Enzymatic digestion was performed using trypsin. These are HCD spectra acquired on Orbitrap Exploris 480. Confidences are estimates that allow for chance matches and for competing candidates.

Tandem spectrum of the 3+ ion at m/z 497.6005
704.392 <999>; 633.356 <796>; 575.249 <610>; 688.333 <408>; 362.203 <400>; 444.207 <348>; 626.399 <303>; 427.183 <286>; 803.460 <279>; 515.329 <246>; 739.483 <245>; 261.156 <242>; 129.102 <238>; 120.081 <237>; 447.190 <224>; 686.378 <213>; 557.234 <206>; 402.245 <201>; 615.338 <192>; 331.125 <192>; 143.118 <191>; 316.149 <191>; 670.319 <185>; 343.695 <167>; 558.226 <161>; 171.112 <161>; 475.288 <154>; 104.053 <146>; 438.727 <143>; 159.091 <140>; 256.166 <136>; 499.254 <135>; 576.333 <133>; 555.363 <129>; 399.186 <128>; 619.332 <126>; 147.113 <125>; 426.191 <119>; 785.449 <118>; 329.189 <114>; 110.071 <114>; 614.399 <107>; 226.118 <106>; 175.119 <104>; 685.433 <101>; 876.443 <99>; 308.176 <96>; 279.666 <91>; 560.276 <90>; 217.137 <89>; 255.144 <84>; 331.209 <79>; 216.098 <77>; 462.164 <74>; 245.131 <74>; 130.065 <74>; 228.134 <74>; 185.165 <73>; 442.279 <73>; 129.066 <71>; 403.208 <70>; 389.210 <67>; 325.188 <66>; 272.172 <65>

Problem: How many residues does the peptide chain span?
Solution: Its length is 14 residues.

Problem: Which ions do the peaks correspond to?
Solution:
147.113  y1 +K
261.156  y2 +N
362.203  y3 +T
475.288  y4 +L
576.333  y5 +T
633.356  y6 +G
704.392  y7 +A
803.460  y8 +V
216.098  b2 +QS
331.125  b3 +D
444.207  b4 +L
575.249  b5 +M
688.333  b6 +I
129.102  y1-H2O
279.666  y5-H2O²⁺
308.176  y6-H2O²⁺
686.378  y7-H2O
343.695  y7-H2O²⁺
785.449  y8-H2O
427.183  b4-NH3
557.234  b5-H2O
558.226  b5-NH3
670.319  b6-H2O
129.066  int. AG
143.118  int. VA-CO
171.112  int. VA
217.137  int. LM-CO
228.134  int. VAG
245.131  int. LM
316.149  int. SDL
447.190  int. SDLM
104.053  imm M

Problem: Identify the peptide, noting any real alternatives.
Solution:
1) QSDLMIVAGTLTNK: high

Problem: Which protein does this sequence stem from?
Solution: NADH-quinone oxidoreductase subunit B (nuoB, A1B497), residues 82 to 95.